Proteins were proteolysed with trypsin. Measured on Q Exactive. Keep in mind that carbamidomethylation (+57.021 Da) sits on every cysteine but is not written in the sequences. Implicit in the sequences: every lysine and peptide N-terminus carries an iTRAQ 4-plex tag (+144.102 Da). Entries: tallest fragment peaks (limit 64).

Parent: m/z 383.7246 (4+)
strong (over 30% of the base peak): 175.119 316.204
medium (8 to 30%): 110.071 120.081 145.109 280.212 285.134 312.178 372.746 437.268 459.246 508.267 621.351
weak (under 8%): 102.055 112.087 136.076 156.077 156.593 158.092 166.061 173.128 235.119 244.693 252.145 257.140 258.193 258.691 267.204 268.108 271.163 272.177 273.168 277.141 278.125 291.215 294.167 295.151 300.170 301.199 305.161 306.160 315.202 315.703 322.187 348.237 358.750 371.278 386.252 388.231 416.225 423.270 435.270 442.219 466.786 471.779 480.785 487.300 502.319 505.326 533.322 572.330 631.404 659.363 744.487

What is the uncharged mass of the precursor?
1530.869 Da; that is (m/z − 1.00728) times 4.

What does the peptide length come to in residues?
It contains 10 residues.

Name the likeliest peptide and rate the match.
VKDLESLFHR - 99%

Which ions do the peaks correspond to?
immonium E (102.055) | immonium H (110.071) | immonium R-NH3 (112.087) | immonium F (120.081) | tag ion (145.109) | y2(2+) (156.593) | y1-NH3 (158.092) | y1 (175.119) | internal FH-CO (257.140) | b2(2+) (258.691) | internal FH (285.134) | y2-H2O (294.167) | y2-NH3 (295.151) | y2 (312.178) | b3(2+) (316.204) | b4(2+) (372.746) | internal KD (388.231) | b5(2+) (437.268) | y3-NH3 (442.219) | y3 (459.246) | b6-H2O(2+) (471.779) | b6(2+) (480.785) | y4 (572.330) | b3 (631.404) | y5 (659.363) | b4 (744.487)